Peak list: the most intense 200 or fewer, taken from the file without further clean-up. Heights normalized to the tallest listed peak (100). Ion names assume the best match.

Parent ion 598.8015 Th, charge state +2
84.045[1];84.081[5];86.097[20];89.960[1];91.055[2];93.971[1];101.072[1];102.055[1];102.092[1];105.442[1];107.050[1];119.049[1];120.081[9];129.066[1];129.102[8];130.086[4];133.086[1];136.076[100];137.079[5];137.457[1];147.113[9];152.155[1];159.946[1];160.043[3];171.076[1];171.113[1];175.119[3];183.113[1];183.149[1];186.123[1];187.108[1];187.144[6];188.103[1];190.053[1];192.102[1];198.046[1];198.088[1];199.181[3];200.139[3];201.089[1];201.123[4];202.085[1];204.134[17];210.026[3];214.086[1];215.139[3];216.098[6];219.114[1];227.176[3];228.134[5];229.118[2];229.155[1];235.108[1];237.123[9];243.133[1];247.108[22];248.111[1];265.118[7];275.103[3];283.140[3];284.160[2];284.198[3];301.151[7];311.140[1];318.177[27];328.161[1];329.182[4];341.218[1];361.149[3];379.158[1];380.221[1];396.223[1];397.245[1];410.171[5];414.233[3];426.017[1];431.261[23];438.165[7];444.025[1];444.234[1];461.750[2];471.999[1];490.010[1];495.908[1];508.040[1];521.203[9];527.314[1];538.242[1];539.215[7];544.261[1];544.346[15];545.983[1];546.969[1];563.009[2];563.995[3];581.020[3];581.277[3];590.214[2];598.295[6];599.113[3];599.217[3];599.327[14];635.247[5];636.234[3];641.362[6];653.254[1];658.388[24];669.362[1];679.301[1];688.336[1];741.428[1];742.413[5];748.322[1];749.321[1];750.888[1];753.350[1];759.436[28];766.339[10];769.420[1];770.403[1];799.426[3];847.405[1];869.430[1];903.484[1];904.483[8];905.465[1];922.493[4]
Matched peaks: y1+ (147.113) | y2+ (204.134) | y3+ (318.177) | y4+ (431.261) | y5+ (544.346) | y6+ (658.388) | y7+ (759.436) | y7++ (380.221) | y8+ (922.493) | y8++ (461.750) | b2+ (275.103) | b3+ (438.165) | b4+ (539.215) | b5+ (653.254) | b6+ (766.339) | y1-H2O+ (129.102) | y1-NH3+ (130.086) | y2-H2O+ (186.123) | y2-NH3+ (187.108) | y3-NH3+ (301.151) | y4-NH3+ (414.233) | y5-NH3+ (527.314) | y6-NH3+ (641.362) | y7-H2O+ (741.428) | y7-NH3+ (742.413) | y8-H2O+ (904.483) | y8-NH3+ (905.465) | b4-H2O+ (521.203) | b5-H2O+ (635.247) | b5-NH3+ (636.234) | b6-H2O+ (748.322) | b6-NH3+ (749.321) | a1+ (84.045) | a2+ (247.108) | a3+ (410.171) | internal-TN-CO (188.103) | internal-TN-H2O (198.088) | internal-LL-CO (199.181) | internal-NL-CO (200.139) | internal-TN (216.098) | internal-LL (227.176) | internal-NL (228.134) | internal-YT-CO (237.123) | internal-YT (265.118) | internal-TNL (329.182) | internal-NLL (341.218) | imm(K-NH3) (84.081) | imm(L/I) (86.097) | imm(Q) (101.072) | imm(Y) (136.076) | imm(Y) isotope (137.079) | a2+ isotope (248.111)
Possible peptides:
- [Gln->pyro-Glu]-QYYTNLLNGK (confidence 99%)
PTMs: cyclisation to pyroglutamate on the N-terminus; Calculated mass: 1195.5873 Da; Intensity explained: 77%; Backbone bonds with an ion: 8 of 9; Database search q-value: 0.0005

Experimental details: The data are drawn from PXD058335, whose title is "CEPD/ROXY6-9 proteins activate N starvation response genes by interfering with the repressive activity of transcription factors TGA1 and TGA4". Sample: Arabidopsis thaliana. The sample: strain: Col-0; material: root; treatment: biotin 150 µM, 1 h; extract: streptavidin pull-down of biotinylated proteins. Protein cleavage by trypsin. Data acquired on Q Exactive HF. Fragments with a clear isotope pattern were recalculated as singly charged ions.